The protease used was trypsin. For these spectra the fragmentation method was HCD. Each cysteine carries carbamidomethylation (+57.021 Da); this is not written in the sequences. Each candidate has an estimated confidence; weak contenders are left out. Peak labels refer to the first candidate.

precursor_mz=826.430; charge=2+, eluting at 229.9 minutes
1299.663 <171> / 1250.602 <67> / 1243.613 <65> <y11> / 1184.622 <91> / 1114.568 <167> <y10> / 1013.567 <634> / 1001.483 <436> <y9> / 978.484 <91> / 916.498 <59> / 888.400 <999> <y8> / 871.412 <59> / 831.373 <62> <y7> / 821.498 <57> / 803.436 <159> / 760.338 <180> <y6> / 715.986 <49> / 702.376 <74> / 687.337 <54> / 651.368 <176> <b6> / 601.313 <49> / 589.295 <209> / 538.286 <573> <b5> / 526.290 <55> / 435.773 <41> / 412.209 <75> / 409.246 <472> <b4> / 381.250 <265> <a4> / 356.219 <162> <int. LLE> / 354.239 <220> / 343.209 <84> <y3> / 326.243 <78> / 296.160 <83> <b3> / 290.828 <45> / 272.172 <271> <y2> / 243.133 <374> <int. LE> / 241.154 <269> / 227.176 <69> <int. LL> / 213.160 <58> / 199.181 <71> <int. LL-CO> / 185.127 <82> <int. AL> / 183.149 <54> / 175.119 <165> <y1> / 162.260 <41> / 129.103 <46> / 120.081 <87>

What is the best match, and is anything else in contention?
[Gln->pyro-Glu]-QALLELLGACQEAPR
Est. probability: 99%
Runners-up: -

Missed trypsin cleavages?
Count: 0.

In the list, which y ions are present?
y1, y2, y3, y6, y7, y8, y9, y10 and y11.

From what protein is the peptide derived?
UMP-CMP kinase 2, mitochondrial (CMPK2, Q5EBM0), residues 144 to 158.

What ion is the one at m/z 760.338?
The ion observed at m/z 760.338 is y6. It represents the last 6 residues (CQEAPR), charge 1+.